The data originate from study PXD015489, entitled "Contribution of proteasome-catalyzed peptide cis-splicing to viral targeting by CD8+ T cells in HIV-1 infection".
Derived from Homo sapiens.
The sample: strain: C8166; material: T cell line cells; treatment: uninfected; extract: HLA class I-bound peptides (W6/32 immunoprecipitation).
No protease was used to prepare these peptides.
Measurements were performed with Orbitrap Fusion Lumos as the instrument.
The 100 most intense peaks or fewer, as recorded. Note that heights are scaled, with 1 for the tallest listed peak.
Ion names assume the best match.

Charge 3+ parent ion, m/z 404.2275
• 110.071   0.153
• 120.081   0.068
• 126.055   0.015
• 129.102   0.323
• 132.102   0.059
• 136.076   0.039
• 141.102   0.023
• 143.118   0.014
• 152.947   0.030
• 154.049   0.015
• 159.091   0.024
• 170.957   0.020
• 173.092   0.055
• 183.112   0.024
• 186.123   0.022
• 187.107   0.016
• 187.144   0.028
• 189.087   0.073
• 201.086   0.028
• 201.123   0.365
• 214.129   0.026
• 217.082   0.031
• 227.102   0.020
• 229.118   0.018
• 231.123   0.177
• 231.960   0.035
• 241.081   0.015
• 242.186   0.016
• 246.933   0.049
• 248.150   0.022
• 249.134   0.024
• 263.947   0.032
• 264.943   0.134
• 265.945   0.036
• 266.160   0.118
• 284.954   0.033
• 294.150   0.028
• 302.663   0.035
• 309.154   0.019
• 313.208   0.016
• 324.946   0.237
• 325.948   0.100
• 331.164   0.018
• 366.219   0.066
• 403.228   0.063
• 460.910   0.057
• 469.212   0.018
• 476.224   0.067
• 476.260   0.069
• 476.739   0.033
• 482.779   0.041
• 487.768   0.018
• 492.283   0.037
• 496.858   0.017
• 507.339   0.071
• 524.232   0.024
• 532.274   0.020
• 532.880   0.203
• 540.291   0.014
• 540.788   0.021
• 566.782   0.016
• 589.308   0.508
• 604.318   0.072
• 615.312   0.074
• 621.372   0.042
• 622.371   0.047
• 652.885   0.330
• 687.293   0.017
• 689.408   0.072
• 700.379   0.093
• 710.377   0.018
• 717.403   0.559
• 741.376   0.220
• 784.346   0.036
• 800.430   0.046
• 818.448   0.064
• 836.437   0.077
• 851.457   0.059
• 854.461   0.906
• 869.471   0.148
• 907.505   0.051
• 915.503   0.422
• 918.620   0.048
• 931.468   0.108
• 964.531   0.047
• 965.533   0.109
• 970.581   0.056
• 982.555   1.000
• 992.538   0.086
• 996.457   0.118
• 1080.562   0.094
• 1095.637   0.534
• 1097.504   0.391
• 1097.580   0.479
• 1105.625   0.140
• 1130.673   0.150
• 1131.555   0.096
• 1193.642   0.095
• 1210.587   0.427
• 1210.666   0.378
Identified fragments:
ion	m/z
y7	982.555
y6	854.461
y5	717.403
y8	1095.637
y4	589.308
precursor	1210.666
a2	201.123
H immonium	110.071
int. KH	266.160
y7-NH3	965.533
y5-NH3	700.379
int. LKHK	507.339
b4-H2O	476.260
y1	132.102
b5	622.371
b7^2	482.779
W immonium	159.091
b2	229.118
int. LK	242.186
b8^2	540.291
Best match: DLKHKWRDL (0.99)
Modifications: none | Molecular formula: C55H87N17O14 | Theoretical neutral mass: 1209.6618 Da | Precursor mass error: -1.0 ppm | Bonds covered: 7 of 8 | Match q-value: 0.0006 | Taxon: Homo sapiens | Precursor neutral mass: 1209.661 Da | Residues the ladder does not order: W6-R7